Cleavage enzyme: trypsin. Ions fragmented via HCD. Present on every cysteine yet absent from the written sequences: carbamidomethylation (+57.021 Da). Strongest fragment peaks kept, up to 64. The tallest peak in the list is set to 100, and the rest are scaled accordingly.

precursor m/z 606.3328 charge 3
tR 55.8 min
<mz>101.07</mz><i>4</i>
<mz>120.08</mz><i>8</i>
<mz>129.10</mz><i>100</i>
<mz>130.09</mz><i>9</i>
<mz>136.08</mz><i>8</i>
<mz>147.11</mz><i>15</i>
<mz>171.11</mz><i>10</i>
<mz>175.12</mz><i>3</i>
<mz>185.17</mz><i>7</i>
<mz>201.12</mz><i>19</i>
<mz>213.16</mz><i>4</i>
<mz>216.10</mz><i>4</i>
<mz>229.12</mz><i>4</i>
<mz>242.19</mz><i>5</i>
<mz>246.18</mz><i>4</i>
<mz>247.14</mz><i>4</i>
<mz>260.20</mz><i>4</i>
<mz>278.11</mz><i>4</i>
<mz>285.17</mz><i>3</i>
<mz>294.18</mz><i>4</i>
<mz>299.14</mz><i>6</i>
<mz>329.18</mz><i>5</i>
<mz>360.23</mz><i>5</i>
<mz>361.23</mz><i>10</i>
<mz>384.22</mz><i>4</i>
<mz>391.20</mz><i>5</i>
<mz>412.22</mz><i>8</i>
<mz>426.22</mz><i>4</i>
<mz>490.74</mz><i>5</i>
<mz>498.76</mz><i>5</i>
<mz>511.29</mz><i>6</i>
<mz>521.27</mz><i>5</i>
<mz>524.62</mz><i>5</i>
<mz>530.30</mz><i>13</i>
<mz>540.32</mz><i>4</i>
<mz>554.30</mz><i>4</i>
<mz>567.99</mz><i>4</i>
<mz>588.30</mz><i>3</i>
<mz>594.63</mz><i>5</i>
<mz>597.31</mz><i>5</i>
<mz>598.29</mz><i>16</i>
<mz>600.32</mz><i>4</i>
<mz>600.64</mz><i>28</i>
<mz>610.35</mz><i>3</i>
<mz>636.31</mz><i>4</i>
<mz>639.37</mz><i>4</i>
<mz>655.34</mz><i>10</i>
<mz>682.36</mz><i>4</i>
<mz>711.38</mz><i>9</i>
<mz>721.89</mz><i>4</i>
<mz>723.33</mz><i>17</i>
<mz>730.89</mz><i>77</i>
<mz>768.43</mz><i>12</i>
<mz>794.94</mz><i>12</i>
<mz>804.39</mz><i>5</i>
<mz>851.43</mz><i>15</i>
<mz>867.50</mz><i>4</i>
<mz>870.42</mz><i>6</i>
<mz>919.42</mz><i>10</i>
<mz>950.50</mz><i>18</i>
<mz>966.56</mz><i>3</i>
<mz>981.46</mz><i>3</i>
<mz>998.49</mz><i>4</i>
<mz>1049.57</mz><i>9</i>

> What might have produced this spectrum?
DLKPSNIVVKSDCTLK
Chance of being right: 0.99

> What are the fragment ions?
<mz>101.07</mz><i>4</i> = unknown
<mz>120.08</mz><i>8</i> = unknown
<mz>129.10</mz><i>100</i> = y1-H2O
<mz>130.09</mz><i>9</i> = y1-NH3
<mz>136.08</mz><i>8</i> = unknown
<mz>147.11</mz><i>15</i> = y1
<mz>171.11</mz><i>10</i> = unknown
<mz>175.12</mz><i>3</i> = unknown
<mz>185.17</mz><i>7</i> = IV-CO internal
<mz>201.12</mz><i>19</i> = a2
<mz>213.16</mz><i>4</i> = IV internal
<mz>216.10</mz><i>4</i> = unknown
<mz>229.12</mz><i>4</i> = b2
<mz>242.19</mz><i>5</i> = y2-H2O
<mz>246.18</mz><i>4</i> = unknown
<mz>247.14</mz><i>4</i> = unknown
<mz>260.20</mz><i>4</i> = y2
<mz>278.11</mz><i>4</i> = unknown
<mz>285.17</mz><i>3</i> = unknown
<mz>294.18</mz><i>4</i> = unknown
<mz>299.14</mz><i>6</i> = PSN internal
<mz>329.18</mz><i>5</i> = unknown
<mz>360.23</mz><i>5</i> = unknown
<mz>361.23</mz><i>10</i> = unknown
<mz>384.22</mz><i>4</i> = unknown
<mz>391.20</mz><i>5</i> = unknown
<mz>412.22</mz><i>8</i> = PSNI internal
<mz>426.22</mz><i>4</i> = y7++
<mz>490.74</mz><i>5</i> = unknown
<mz>498.76</mz><i>5</i> = unknown
<mz>511.29</mz><i>6</i> = PSNIV internal
<mz>521.27</mz><i>5</i> = y4
<mz>524.62</mz><i>5</i> = unknown
<mz>530.30</mz><i>13</i> = y14+++
<mz>540.32</mz><i>4</i> = unknown
<mz>554.30</mz><i>4</i> = unknown
<mz>567.99</mz><i>4</i> = y15+++
<mz>588.30</mz><i>3</i> = unknown
<mz>594.63</mz><i>5</i> = unknown
<mz>597.31</mz><i>5</i> = unknown
<mz>598.29</mz><i>16</i> = unknown
<mz>600.32</mz><i>4</i> = prec-H2O+++
<mz>600.64</mz><i>28</i> = unknown
<mz>610.35</mz><i>3</i> = unknown
<mz>636.31</mz><i>4</i> = y5
<mz>639.37</mz><i>4</i> = unknown
<mz>655.34</mz><i>10</i> = b6
<mz>682.36</mz><i>4</i> = y12++
<mz>711.38</mz><i>9</i> = unknown
<mz>721.89</mz><i>4</i> = y13-H2O++
<mz>723.33</mz><i>17</i> = y6
<mz>730.89</mz><i>77</i> = y13++
<mz>768.43</mz><i>12</i> = b7
<mz>794.94</mz><i>12</i> = y14++
<mz>804.39</mz><i>5</i> = unknown
<mz>851.43</mz><i>15</i> = y7
<mz>867.50</mz><i>4</i> = b8
<mz>870.42</mz><i>6</i> = unknown
<mz>919.42</mz><i>10</i> = unknown
<mz>950.50</mz><i>18</i> = y8
<mz>966.56</mz><i>3</i> = b9
<mz>981.46</mz><i>3</i> = unknown
<mz>998.49</mz><i>4</i> = unknown
<mz>1049.57</mz><i>9</i> = y9